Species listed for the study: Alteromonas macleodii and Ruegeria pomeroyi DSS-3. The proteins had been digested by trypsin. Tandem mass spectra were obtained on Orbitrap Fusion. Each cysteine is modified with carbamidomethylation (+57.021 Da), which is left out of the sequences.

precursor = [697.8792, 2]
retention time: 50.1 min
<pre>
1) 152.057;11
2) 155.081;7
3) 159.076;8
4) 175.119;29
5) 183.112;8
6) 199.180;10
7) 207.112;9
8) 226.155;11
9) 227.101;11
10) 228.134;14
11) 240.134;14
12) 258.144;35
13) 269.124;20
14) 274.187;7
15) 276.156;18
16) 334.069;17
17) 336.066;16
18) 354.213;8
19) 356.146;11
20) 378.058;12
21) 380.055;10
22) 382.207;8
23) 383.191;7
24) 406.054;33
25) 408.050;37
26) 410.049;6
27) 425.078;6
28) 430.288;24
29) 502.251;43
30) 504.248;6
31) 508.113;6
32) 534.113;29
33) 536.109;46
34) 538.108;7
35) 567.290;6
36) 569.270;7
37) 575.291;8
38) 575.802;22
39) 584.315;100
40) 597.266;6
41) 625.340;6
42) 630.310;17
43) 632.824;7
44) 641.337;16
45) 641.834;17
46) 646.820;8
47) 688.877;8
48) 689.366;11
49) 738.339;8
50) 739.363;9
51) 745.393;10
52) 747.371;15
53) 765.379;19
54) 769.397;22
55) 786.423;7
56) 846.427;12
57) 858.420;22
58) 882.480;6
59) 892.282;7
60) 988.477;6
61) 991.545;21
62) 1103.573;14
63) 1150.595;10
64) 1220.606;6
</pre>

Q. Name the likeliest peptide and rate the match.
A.
1. INPGNIGSPDRVR [0.99]

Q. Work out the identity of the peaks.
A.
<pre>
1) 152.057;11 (unassigned)
2) 155.081;7 (unassigned)
3) 159.076;8 (unassigned)
4) 175.119;29 (y1)
5) 183.112;8 (unassigned)
6) 199.180;10 (unassigned)
7) 207.112;9 (unassigned)
8) 226.155;11 (unassigned)
9) 227.101;11 (unassigned)
10) 228.134;14 (b2)
11) 240.134;14 (int(IGS-H2O))
12) 258.144;35 (int(IGS))
13) 269.124;20 (int(NPG))
14) 274.187;7 (y2)
15) 276.156;18 (unassigned)
16) 334.069;17 (unassigned)
17) 336.066;16 (unassigned)
18) 354.213;8 (a4)
19) 356.146;11 (unassigned)
20) 378.058;12 (unassigned)
21) 380.055;10 (unassigned)
22) 382.207;8 (b4)
23) 383.191;7 (unassigned)
24) 406.054;33 (unassigned)
25) 408.050;37 (unassigned)
26) 410.049;6 (unassigned)
27) 425.078;6 (unassigned)
28) 430.288;24 (y3)
29) 502.251;43 (unassigned)
30) 504.248;6 (unassigned)
31) 508.113;6 (unassigned)
32) 534.113;29 (unassigned)
33) 536.109;46 (unassigned)
34) 538.108;7 (unassigned)
35) 567.290;6 (unassigned)
36) 569.270;7 (unassigned)
37) 575.291;8 (unassigned)
38) 575.802;22 (y11-NH3²⁺)
39) 584.315;100 (y11²⁺)
40) 597.266;6 (unassigned)
41) 625.340;6 (y5-NH3)
42) 630.310;17 (unassigned)
43) 632.824;7 (y12-NH3²⁺)
44) 641.337;16 (y12²⁺)
45) 641.834;17 (y12²⁺ isotope)
46) 646.820;8 (unassigned)
47) 688.877;8 (parent-H2O²⁺)
48) 689.366;11 (parent-NH3²⁺)
49) 738.339;8 (unassigned)
50) 739.363;9 (unassigned)
51) 745.393;10 (unassigned)
52) 747.371;15 (unassigned)
53) 765.379;19 (unassigned)
54) 769.397;22 (y7-NH3)
55) 786.423;7 (y7)
56) 846.427;12 (unassigned)
57) 858.420;22 (unassigned)
58) 882.480;6 (y8-NH3)
59) 892.282;7 (unassigned)
60) 988.477;6 (unassigned)
61) 991.545;21 (unassigned)
62) 1103.573;14 (unassigned)
63) 1150.595;10 (y11-NH3)
64) 1220.606;6 (unassigned)
</pre>

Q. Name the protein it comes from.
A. 4-hydroxy-3-methylbut-2-en-1-yl diphosphate synthase (flavodoxin) (ispG, Q5LQ99, Ruegeria pomeroyi), residues 112 to 124.

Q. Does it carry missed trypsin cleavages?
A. Yes, 1; the enzyme did not cut after R11.